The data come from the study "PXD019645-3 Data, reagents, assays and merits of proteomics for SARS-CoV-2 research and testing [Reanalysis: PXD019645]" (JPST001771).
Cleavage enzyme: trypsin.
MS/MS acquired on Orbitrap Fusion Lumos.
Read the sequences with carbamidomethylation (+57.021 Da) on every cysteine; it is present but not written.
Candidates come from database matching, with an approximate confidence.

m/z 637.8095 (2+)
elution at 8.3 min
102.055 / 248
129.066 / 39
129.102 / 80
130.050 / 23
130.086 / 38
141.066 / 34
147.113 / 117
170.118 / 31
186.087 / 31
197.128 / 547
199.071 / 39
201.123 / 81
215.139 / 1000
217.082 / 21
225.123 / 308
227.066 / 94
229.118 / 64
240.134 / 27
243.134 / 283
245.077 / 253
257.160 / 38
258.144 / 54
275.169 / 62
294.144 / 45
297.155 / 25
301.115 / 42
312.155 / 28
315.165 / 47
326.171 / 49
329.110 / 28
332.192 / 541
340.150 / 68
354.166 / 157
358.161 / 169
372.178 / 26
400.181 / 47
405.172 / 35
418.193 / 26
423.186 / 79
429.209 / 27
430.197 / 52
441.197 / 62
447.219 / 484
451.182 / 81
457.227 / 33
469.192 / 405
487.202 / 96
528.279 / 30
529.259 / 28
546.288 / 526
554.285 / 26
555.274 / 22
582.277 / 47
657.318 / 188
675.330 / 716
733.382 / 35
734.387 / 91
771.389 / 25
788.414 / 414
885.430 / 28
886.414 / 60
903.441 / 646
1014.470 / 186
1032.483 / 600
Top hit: ELEDLEVDGQK, 0.99
Mass error: +0.5 ppm
Backbone bonds with an ion: 9 of 10
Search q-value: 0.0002
Precursor neutral mass: 1273.604 Da
Annotation: a1 102.055 | y1-H2O 129.102 | y1-NH3 130.086 | y1 147.113 | internal GQ 186.087 | internal DL-CO 201.123 | a2 215.139 | internal ED-CO 217.082 | b2-H2O 225.123 | internal ED-H2O 227.066 | internal DL 229.118 | b2 243.134 | internal ED 245.077 | y2-H2O 257.160 | y2-NH3 258.144 | y2 275.169 | internal DGQ 301.115 | y3-NH3 315.165 | y3 332.192 | internal LED-H2O 340.150 | b3-H2O 354.166 | internal LED 358.161 | b3 372.178 | internal VDGQ 400.181 | y4-H2O 429.209 | y4-NH3 430.197 | y4 447.219 | internal DLEV 457.227 | b4-H2O 469.192 | b4 487.202 | y5-H2O 528.279 | y5-NH3 529.259 | y5 546.288 | b5-H2O 582.277 | y6-H2O 657.318 | y6 675.330 | y7-NH3 771.389 | y7 788.414 | y8-H2O 885.430 | y8-NH3 886.414 | y8 903.441 | y9-H2O 1014.470 | y9 1032.483